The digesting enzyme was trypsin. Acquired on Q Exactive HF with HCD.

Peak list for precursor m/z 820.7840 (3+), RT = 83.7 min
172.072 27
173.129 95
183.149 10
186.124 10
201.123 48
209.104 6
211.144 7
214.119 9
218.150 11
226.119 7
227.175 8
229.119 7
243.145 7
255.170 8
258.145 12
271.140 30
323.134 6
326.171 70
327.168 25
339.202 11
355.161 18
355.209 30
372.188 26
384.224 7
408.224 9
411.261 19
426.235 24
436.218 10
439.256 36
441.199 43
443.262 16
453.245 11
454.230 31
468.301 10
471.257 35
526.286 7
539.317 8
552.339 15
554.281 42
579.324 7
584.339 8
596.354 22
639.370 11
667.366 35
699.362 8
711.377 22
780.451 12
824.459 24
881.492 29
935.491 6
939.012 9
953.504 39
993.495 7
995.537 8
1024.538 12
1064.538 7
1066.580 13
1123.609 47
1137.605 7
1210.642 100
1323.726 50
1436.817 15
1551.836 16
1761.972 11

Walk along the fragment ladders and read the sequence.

From precursor m/z 820.7840 and charge 3+, the neutral mass comes to 2459.330 Da.

y series, C-terminal end first, starting from the mass of water plus a proton (19.018):
y2 218.150: +199.132 = a gap (could be A + K, in either order)
y3 355.209: +137.059 = H
y5 596.354: +241.145 = a gap (could be L/I + Q, in either order)
y6 711.377: +115.023 = D
y7 824.459: +113.082 = L/I
y8 953.504: +129.045 = E
y9 1066.580: +113.076 = L/I
y10 1123.609: +57.029 = G
y11 1210.642: +87.033 = S
y12 1323.726: +113.084 = L/I
y13 1436.817: +113.091 = L/I
y14 1551.836: +115.019 = D
y16 1761.972: +210.136 = a gap (could be L/I + P, in either order)
How far from the last y ion to MH+? 698.37 = residues not identified by this step

b series | from N-terminus | start H+ (1.007):
b2 201.123: +200.116 = a gap (could be L/I + S, or T + V, in either order)
b3 258.145: +57.022 = G
b4 372.188: +114.043 = N
b5 471.257: +99.069 = V
b6 584.339: +113.082 = L/I
b7 699.362: +115.023 = D
b ion 1024.538: +325.176 = residues not identified by this step
b ion 1137.605: +113.067 = L/I

Combined: <gap 200.116>GNVLD<gap 210.136>DLLSGLELD<gap 241.145>H<gap 199.132>. These steps give only the mass of each gap. Each L may be isoleucine.

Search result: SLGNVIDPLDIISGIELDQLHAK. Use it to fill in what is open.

The gap of 200.116 is SL, calculated 200.116.
The gap of 210.136 is PL, calculated 210.137.
The gap of 241.145 is QL, calculated 241.143.
The gap of 199.132 is AK, calculated 199.132.
The peptide's calculated mass is 2459.327 Da.

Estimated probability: 0.99
Fragment matches:
* 1210.642 = y(11)
* 173.129 = a(2)
* 326.171 = int(IDP)
* 1323.726 = y(12)
* 201.123 = b(2)
* 1123.609 = y(10)
* 441.199 = int(DPLD)
* 953.504 = y(8)
* 439.256 = int(IDPL)
* 471.257 = b(5)
* 454.230 = b(5)-NH3
* 355.209 = y(3)
* 271.140 = int(GNV)
* 881.492 = y(16)(2+)
* 172.072 = int(GN)
* 372.188 = b(4)
* 824.459 = y(7)
* 596.354 = y(5)
* 711.377 = y(6)
* 355.161 = b(4)-NH3
* 443.262 = a(5)
* 1551.836 = y(14)
* 552.339 = int(PLDII)
* 1436.817 = y(13)
* 1066.580 = y(9)
* 1024.538 = b(10)
* 258.145 = b(3)
* 639.370 = int(PLDIIS)
* 453.245 = b(5)-H2O
* 218.150 = y(2)
* 1761.972 = y(16)
* 183.149 = int(PL-CO)
* 186.124 = int(NV-CO)
* 939.012 = y(17)(2+)
* 214.119 = int(NV)
* 995.537 = y(18)(2+)
* 227.175 = int(II)
* 584.339 = b(6)
* 699.362 = b(7)
* 1137.605 = b(11)
* 229.119 = int(ID)
* 579.324 = y(5)-NH3
* 211.144 = int(PL)
* 384.224 = int(LGNV)
* 209.104 = int(HA)
* 935.491 = y(8)-H2O